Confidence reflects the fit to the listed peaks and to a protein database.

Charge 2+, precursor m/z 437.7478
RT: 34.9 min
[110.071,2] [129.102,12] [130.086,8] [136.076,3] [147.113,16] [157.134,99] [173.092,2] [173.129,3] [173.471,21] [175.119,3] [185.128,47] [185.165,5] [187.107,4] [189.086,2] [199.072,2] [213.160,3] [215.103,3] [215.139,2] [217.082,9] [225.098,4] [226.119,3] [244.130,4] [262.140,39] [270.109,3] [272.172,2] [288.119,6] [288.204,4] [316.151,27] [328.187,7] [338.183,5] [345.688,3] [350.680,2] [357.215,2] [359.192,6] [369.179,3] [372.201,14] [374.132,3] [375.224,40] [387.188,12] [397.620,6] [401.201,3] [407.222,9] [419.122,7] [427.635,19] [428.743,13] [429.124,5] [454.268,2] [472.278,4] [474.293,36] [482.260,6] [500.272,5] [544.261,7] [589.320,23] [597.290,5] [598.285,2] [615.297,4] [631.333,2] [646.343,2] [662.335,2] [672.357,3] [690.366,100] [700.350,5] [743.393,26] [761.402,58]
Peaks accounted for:
  147.11 y(1) +K
  262.14 y(2) +D
  375.22 y(3) +L
  474.29 y(4) +V
  589.32 y(5) +D
  690.37 y(6) +T
  345.69 y(6)^2+
  761.40 y(7) +A
  185.13 b(2) +LA
  401.20 b(4) +TD
  500.27 b(5) +V
  129.10 y(1)-H2O
  130.09 y(1)-NH3
  244.13 y(2)-H2O
  357.22 y(3)-H2O
  672.36 y(6)-H2O
  743.39 y(7)-H2O
  372.20 y(7)-H2O^2+
  482.26 b(5)-H2O
  157.13 a(2)
  472.28 a(5)
  428.74 p-H2O^2+
  173.09 AT internal
  185.17 VL-CO internal
  187.11 DV-CO internal
  189.09 TD-CO internal
  199.07 TD-H2O internal
  213.16 VL internal
  215.10 DV internal
  217.08 TD internal
  270.11 ATD-H2O internal
  288.12 ATD internal
  316.15 TDV internal
  328.19 DVL internal
  387.19 ATDV internal
Likeliest peptide: LATDVLDK, probability 99%
Modifications: none
Chemical formula: C38H67N9O14
Mass error: +0.3 ppm
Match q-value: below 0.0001
Neutral mass: 873.481 Da
Order not fixed by the main ion series: none

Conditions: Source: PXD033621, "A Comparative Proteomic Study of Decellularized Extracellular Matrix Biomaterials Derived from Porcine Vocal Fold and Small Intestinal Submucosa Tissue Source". The sample originates from Sus scrofa. The sample: material: vocal fold; treatment: native (not decellularized). Digestion was done with trypsin. Data acquired on Orbitrap Fusion.